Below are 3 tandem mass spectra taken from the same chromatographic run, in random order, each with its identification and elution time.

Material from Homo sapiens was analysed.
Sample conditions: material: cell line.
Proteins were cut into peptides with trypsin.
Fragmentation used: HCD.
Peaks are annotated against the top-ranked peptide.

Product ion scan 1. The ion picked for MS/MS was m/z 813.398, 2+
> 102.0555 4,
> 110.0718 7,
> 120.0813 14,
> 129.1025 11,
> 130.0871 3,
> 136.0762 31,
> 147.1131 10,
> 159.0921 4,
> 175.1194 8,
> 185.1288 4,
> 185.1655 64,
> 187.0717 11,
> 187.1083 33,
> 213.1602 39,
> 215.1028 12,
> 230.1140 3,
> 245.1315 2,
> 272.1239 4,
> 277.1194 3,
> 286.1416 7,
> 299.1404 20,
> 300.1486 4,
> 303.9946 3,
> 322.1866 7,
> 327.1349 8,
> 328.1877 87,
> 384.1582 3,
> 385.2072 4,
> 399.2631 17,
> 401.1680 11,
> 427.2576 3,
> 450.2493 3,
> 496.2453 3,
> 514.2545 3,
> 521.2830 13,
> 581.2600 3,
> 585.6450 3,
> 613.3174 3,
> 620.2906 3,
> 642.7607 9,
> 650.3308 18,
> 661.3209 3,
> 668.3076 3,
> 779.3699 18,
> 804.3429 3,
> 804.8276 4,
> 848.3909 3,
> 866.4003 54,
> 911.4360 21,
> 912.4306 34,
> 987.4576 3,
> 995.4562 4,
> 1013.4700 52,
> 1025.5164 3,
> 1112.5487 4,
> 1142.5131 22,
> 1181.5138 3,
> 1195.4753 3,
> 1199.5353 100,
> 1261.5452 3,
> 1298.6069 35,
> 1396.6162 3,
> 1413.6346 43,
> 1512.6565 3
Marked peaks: {"y1": 175.1194, "y2": 322.1866, "y3": 450.2493, "y4": 521.2830, "y5": 650.3308, "y6": 779.3699, "y7": 866.4003, "y8": 1013.4700, "y9": 1142.5131, "y10": 1199.5353, "y11": 1298.6069, "y12": 1413.6346, "b2": 213.1602, "b3": 328.1877, "b4": 427.2576, "b6": 613.3174, "y7-18": 848.3909, "y8-18": 995.4562, "y10-18": 1181.5138, "y12-17": 1396.6162, "a2": 185.1655, "a4": 399.2631, "internal GE": 187.0717, "internal VD-28": 187.1083, "internal VD": 215.1028, "internal DVG": 272.1239, "internal EF": 277.1194, "internal VGE": 286.1416, "internal DVGE": 401.1680, "imm(E)": 102.0555, "imm(F)": 120.0813}
Top hit: LVDVGEFSEEAQFR
Estimated confidence: 99%
RT (min): 129.6

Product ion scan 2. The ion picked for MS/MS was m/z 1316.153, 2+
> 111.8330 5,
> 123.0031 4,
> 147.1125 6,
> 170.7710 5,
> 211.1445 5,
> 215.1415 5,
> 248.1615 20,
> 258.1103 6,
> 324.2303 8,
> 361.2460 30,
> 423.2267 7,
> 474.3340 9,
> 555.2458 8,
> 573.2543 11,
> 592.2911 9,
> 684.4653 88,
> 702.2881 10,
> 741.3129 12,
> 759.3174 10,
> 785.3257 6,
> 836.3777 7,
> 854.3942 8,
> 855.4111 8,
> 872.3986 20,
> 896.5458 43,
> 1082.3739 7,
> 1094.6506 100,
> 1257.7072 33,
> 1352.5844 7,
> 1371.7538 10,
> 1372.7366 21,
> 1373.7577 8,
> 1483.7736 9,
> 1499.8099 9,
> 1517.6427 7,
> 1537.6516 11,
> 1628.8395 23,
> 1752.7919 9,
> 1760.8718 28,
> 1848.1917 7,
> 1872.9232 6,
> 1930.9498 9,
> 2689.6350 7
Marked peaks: {"y1": 147.1125, "y2": 248.1615, "y3": 361.2460, "y4": 474.3340, "y6": 684.4653, "y8": 896.5458, "y10": 1094.6506, "y11": 1257.7072, "y12": 1371.7538, "y13": 1499.8099, "y14": 1628.8395, "b6": 573.2543, "b7": 702.2881, "b8": 759.3174, "b9": 872.3986, "b14": 1537.6516, "b6-18": 555.2458, "b8-18": 741.3129, "b9-18": 854.3942, "a2": 215.1415, "internal PL": 211.1445, "internal EQ": 258.1103, "internal PLL": 324.2303, "internal PDPL": 423.2267}
Top hit: ELDSGAEGLMEQNYPTPDPLLLTK
Estimated confidence: 99%
RT (min): 185.6

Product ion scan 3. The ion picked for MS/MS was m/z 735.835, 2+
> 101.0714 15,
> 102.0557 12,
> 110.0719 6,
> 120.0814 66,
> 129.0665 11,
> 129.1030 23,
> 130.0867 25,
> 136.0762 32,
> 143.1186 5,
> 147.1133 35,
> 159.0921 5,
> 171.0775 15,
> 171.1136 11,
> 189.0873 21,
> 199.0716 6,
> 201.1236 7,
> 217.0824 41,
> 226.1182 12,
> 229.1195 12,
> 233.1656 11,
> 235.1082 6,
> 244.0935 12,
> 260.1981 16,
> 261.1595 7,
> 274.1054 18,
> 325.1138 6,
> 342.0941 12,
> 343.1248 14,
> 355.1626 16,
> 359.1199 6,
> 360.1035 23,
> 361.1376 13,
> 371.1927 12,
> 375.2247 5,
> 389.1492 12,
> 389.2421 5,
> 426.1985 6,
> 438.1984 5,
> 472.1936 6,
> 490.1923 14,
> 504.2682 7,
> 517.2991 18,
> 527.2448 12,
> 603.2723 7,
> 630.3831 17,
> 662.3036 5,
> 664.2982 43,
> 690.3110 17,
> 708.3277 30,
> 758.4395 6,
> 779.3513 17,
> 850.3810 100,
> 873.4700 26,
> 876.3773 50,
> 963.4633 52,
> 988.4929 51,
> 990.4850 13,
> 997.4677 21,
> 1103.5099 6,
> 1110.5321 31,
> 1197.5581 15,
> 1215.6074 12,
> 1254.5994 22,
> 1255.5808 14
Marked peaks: {"y1": 147.1133, "y3": 375.2247, "y4": 504.2682, "y5": 664.2982, "y6": 850.3810, "y7": 963.4633, "y8": 1110.5321, "y9": 1197.5581, "b2": 217.0824, "b3": 274.1054, "b4": 361.1376, "y1-18": 129.1030, "y1-17": 130.0867, "b2-18": 199.0716, "b4-18": 343.1248, "b5-18": 490.1923, "a2": 189.0873, "internal EV-28": 201.1236, "internal EV": 229.1195, "internal FL-28": 233.1656, "internal SF": 235.1082, "internal FL": 261.1595, "internal C(cam)EV": 389.1492, "imm(E)": 102.0557, "imm(F)": 120.0814, "imm(W)": 159.0921}
Top hit: TN(deam)GSFLWC(cam)EVEK
Estimated confidence: 99%
RT (min): 128.8